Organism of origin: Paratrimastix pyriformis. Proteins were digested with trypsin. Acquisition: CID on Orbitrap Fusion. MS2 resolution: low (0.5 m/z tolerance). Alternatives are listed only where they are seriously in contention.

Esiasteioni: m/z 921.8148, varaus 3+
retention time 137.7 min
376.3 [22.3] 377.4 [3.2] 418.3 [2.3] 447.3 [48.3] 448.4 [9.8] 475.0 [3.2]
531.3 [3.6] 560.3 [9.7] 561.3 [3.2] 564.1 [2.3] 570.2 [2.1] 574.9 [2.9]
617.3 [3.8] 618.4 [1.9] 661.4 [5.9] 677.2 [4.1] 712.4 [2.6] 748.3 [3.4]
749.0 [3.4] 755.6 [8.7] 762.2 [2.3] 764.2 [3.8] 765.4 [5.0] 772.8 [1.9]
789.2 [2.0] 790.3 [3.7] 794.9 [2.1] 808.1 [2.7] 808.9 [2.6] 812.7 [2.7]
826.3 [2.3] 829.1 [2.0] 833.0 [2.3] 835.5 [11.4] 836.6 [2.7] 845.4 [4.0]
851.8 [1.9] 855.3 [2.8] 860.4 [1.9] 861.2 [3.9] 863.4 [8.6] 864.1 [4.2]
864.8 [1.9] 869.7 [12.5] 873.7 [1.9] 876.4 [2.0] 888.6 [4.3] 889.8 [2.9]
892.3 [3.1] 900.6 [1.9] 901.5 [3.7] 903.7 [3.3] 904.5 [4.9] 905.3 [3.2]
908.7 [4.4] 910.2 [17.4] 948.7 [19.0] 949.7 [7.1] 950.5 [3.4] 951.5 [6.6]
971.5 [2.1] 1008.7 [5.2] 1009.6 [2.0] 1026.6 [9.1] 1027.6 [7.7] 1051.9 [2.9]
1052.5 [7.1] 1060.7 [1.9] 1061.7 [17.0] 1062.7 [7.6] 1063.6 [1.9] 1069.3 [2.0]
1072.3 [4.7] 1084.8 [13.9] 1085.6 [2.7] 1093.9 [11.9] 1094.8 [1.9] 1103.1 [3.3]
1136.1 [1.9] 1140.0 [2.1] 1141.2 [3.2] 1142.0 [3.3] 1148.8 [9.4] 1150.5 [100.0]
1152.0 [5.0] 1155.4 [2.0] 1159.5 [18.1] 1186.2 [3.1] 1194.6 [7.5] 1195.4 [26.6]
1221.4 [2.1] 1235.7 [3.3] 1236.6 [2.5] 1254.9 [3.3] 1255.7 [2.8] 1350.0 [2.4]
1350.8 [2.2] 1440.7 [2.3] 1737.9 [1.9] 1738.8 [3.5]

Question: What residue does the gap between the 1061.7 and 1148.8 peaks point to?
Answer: The observed gap, 87.1, agrees with the residue mass of serine (S), 87.0.

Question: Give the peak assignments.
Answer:
| m/z | ion |
|---|---|
| 376.3 | y1 |
| 447.3 | y2 |
| 560.3 | y3 |
| 661.4 | y4 |
| 748.3 | y5 |
| 863.4 | y6 |
| 1026.6 | y7 |
| 617.3 | b5 |
| 835.5 | b7 |
| 948.7 | b8 |
| 1061.7 | b9 |
| 1148.8 | b10 |
| 1235.7 | b11 |
| 755.6 | b13^2+ |
| 1737.9 | b15 |
| 869.7 | b15^2+ |
| 1159.5 | b20^2+ |
| 1194.6 | b21^2+ |
| 1150.5 | b20-H2O^2+ |
| 377.4 | y1 iso1 |
| 448.4 | y2 iso1 |
| 561.3 | y3 iso1 |
| 618.4 | b5 iso1 |
| 836.6 | b7 iso1 |
| 949.7 | b8 iso1 |
| 1062.7 | b9 iso1 |

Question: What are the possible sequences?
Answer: (+229.16)-TTGGAFAILSSNC(+57.02)DIYDSTIAK(+229.16)
Assignment confidence: 99%

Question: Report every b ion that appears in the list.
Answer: b5, b7, b8, b9, b10, b11, b13, b15, b20 and b21.

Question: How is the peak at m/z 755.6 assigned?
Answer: That peak, m/z 755.6, is b13^2+: the first 13 residues (TTGGAFAILSSNC), charge 2+.